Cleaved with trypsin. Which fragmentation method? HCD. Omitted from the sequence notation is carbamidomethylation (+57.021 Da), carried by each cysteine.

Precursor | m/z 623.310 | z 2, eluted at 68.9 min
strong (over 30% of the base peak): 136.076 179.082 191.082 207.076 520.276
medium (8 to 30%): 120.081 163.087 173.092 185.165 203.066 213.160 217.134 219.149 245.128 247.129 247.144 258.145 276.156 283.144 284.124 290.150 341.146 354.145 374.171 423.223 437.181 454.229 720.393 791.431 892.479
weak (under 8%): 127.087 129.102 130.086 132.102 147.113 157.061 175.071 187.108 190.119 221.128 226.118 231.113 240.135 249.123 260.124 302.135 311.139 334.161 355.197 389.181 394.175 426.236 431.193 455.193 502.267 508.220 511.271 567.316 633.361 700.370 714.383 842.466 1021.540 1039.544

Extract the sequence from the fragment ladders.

With a charge of 2+, the precursor at m/z 623.310 amounts to 1244.605 Da as a neutral molecule.

y ions, from the C-terminus, starting at water plus a proton (19.018):
y1 147.113: +128.095 = K
y2 276.156: +129.043 = E
y3 423.223: +147.067 = F
y4 520.276: +97.053 = P
y5 633.361: +113.085 = L/I
y6 720.393: +87.032 = S
y7 791.431: +71.038 = A
y8 892.479: +101.048 = T
y9 1039.544: +147.065 = F
Difference between MH+ and the last y ion: 206.07 = Y with the terminal +43.01

The b-ion series, read from the N-terminus, with a start of 1.007 (one proton):
b1 207.076: +206.069 = Y with the terminal +43.01
b2 354.145: +147.069 = F
b3 455.193: +101.048 = T

The assignment is [+43.0058]-YFTASLPFEK, and calculation gives its mass as 1244.608 Da. These steps cannot tell L from I.

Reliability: 99%
Peak annotations:
* 520.276 = y4
* 179.082 = a1
* 136.076 = Y immonium
* 207.076 = b1
* 892.479 = y8
* 374.171 = internal PFE
* 120.081 = F immonium
* 720.393 = y6
* 791.431 = y7
* 276.156 = y2
* 245.128 = internal PF
* 173.092 = internal TA
* 258.145 = y2-H2O
* 354.145 = b2
* 217.134 = internal PF-CO
* 423.223 = y3
* 437.181 = b3-H2O
* 502.267 = y4-H2O
* 147.113 = y1
* 129.102 = y1-H2O
* 633.361 = y5
* 249.123 = internal FT
* 1039.544 = y9
* 511.271 = y9-H2O++
* 221.128 = internal FT-CO
* 508.220 = b4-H2O
* 1021.540 = y9-H2O
* 130.086 = y1-NH3
* 260.124 = internal TAS
* 231.113 = internal FT-H2O
* 455.193 = b3